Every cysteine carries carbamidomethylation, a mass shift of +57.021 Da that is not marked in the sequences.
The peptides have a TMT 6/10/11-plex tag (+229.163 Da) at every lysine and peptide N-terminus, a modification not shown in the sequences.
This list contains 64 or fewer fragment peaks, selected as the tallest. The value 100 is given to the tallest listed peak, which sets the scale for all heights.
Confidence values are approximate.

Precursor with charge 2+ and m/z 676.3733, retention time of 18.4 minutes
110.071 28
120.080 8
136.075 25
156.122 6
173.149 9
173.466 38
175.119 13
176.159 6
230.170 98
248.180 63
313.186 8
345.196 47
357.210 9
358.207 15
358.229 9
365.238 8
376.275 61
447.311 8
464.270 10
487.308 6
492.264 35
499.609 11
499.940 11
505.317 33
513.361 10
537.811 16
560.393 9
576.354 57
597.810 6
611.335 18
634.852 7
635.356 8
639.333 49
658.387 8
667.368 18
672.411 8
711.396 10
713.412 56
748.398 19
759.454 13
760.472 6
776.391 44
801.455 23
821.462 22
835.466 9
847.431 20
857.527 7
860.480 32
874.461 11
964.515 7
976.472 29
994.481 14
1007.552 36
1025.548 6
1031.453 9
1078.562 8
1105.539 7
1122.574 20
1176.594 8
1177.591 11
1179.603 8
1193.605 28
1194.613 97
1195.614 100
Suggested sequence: DFFHAEK (0.99)
Modified residues: only the fixed ones | Error: -1.3 ppm | Intensity explained: 50% | Backbone bonds with an ion: 6 of 6 | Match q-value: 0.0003 | Residues whose order the peaks leave open: none
Assignments: 110.071 imm. H, 120.080 imm. F, 230.170 intact tag, 345.196 b1, 357.210 y4 2+, 376.275 y1, 464.270 a2, 487.308 y2-H2O, 492.264 b2, 505.317 y2, 576.354 y3, 611.335 a3, 639.333 b3, 667.368 parent-H2O 2+, 713.412 y4, 748.398 a4, 776.391 b4, 847.431 b5, 860.480 y5, 976.472 b6, 1007.552 y6

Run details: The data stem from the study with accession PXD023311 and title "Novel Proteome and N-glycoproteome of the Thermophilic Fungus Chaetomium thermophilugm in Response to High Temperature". Source organism: Thermochaetoides thermophila. Conditions of this sample: strain: CGMCC 3.17990; material: mycelium; medium: CCM medium; time: 3 days growth; temperature: 30, 50 and 55 °C mixed in one TMT set; fraction: 18. The enzyme used for digestion was trypsin. Instrument: Q Exactive Plus; fragmentation: HCD.